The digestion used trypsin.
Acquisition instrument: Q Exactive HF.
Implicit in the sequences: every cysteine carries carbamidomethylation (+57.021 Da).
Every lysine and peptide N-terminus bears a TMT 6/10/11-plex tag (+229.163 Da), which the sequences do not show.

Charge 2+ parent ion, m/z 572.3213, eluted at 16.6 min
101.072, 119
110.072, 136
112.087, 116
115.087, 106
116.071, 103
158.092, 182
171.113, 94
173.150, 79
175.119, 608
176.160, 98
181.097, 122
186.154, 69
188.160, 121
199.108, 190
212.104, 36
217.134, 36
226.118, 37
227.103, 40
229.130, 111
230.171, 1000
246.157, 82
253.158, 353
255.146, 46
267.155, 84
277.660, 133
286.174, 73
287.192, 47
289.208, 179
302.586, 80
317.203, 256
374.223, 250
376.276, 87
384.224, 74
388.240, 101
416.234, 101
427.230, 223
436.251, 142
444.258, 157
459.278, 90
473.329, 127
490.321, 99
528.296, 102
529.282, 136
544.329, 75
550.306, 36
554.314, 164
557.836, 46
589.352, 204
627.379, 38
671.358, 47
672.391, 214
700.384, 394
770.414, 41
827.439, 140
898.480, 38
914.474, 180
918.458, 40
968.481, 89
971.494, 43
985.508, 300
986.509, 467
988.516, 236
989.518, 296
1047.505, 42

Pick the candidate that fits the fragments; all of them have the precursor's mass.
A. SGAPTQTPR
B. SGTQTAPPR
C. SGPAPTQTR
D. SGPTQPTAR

Answer: D

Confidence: fairly high, 95%
What each peak is:
230.171 → intact tag
175.119 → y1+
700.384 → b5+
317.203 → b1+
374.223 → b2+
427.230 → y4-NH3+
672.391 → a5+
158.092 → y1-NH3+
289.208 → a1+
554.314 → b4-H2O+
444.258 → y4+
827.439 → y8+
101.072 → Q immonium
112.087 → R-NH3 immonium
229.130 → y2-NH3+
246.157 → y2+
770.414 → y7+
898.480 → b7+